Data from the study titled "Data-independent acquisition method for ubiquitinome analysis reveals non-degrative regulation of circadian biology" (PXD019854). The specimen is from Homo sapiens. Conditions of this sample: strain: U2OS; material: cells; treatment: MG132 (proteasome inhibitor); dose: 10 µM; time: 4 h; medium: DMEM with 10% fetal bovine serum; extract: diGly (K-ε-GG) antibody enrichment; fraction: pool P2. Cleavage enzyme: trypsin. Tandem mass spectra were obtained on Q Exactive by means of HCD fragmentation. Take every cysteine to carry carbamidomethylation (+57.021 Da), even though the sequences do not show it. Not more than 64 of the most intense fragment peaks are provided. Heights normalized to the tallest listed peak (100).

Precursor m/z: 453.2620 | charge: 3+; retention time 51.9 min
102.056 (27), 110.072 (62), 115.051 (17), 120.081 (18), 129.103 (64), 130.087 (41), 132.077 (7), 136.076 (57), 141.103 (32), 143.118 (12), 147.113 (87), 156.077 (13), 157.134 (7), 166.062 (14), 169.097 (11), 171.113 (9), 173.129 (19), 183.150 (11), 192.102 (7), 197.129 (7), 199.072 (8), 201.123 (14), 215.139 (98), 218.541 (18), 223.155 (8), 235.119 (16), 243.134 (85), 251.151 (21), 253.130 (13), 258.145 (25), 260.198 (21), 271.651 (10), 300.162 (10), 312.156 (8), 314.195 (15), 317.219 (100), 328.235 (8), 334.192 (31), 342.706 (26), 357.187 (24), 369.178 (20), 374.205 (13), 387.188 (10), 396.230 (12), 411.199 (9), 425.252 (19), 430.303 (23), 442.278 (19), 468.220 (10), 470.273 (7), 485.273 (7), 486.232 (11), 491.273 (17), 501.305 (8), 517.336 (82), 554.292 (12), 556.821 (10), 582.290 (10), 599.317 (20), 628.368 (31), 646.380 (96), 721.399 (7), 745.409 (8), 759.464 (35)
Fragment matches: {"y1 +K": 147.11, "y2 +L": 260.20, "y3 +G": 317.22, "y4 +I": 430.30, "y5 +S": 517.34, "y6 +E": 646.38, "y7 +I": 759.46, "y8 2+ +K(gg)": 501.31, "b2 +IE": 243.13, "b4 +NK(gg)": 599.32, "b4 2+": 300.16, "y1-H2O": 129.10, "y1-NH3": 130.09, "y6-H2O": 628.37, "b4-NH3": 582.29, "a2": 215.14, "int. IG-CO": 143.12, "int. IG": 171.11, "int. SI-CO": 173.13, "int. SI": 201.12, "int. SIG": 258.15, "int. NK(gg)": 357.19, "int. ESIG": 387.19, "int. ENK(gg)-H2O": 468.22, "int. NK(gg)I": 470.27, "int. K(gg)IE": 485.27, "int. ENK(gg)": 486.23, "imm E": 102.06}
Ranked matches: {"IENK(gg)IESIGLK": 0.99}
Mods: a diglycine remnant of ubiquitin on K4; Elemental formula: C59H104N16O20; Explained intensity: 62%; Bonds covered: 9 of 10; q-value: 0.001; From protein: PRA1 family protein 2 (PRAF2, O60831); Protein positions: 149-159; Organism: Homo sapiens